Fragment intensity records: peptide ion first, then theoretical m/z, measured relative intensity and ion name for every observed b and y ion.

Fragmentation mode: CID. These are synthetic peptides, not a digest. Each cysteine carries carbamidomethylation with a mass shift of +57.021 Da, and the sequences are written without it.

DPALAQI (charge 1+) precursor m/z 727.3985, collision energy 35
213.087 2 b2
260.160 2 y2
284.124 17 b3
331.198 3 y3
397.208 39 b4
444.282 5 y4
468.245 77 b5
515.319 2 y5
596.304 100 b6
612.372 4 y6

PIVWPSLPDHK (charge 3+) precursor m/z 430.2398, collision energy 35
147.113 8 y1
200.103 3 y3(2+)
211.144 7 b2
248.629 21 y4(2+)
284.172 15 y2
305.171 8 y5(2+)
310.213 3 b3
348.687 5 y6(2+)
397.214 9 y7(2+)
399.199 5 y3
490.253 6 y8(2+)
496.251 100 y4
539.788 25 y9(2+)
571.803 11 b10(2+)
596.330 5 y10(2+)
609.336 10 y5
680.377 18 b6
696.367 8 y6
793.420 17 y7

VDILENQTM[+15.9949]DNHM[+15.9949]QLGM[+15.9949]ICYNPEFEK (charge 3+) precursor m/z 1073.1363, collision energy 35
325.163 2 y5(2+)
328.187 6 b3
423.224 13 y3
441.271 10 b4
543.732 2 y8(2+)
552.266 7 y4
570.313 15 b5
600.274 3 y9(2+)
649.319 67 y5
673.791 4 y10(2+)
684.356 10 b6
702.302 3 y11(2+)
713.817 4 b12(2+)
758.844 17 y12(2+)
763.362 46 y6
787.335 3 b13(2+)
812.415 12 b7
822.873 4 y13(2+)
851.364 20 b14(2+)
896.391 14 y14(2+)
907.906 20 b15(2+)
913.463 7 b8
926.425 49 y7
936.417 9 b16(2+)
964.921 38 y15(2+)
1009.934 45 b17(2+)
1021.942 17 y16(2+)
1060.498 3 b9
1079.456 2 y17(2+)
1086.456 58 y8
1146.492 15 b19(2+)
1152.973 35 y18(2+)
1175.525 10 b10
1199.540 40 y9
1203.497 59 y19(2+)
1228.023 15 b20(2+)
1267.526 20 y20(2+)
1285.045 15 b21(2+)
1289.568 6 b11
1324.548 100 y21(2+)
1333.571 1 b22(2+)
1346.576 11 y10
1389.069 66 y22(2+)
1398.093 10 b23(2+)
1403.597 46 y11
1426.627 5 b12
1445.611 28 y23(2+)
1471.627 8 b24(2+)
1502.153 3 y24(2+)
1516.681 11 y12
1536.148 2 b25(2+)
1559.667 4 y25(2+)
1573.662 1 b13
1644.740 2 y13
1701.721 6 b14
1814.805 5 b15
1871.826 2 b16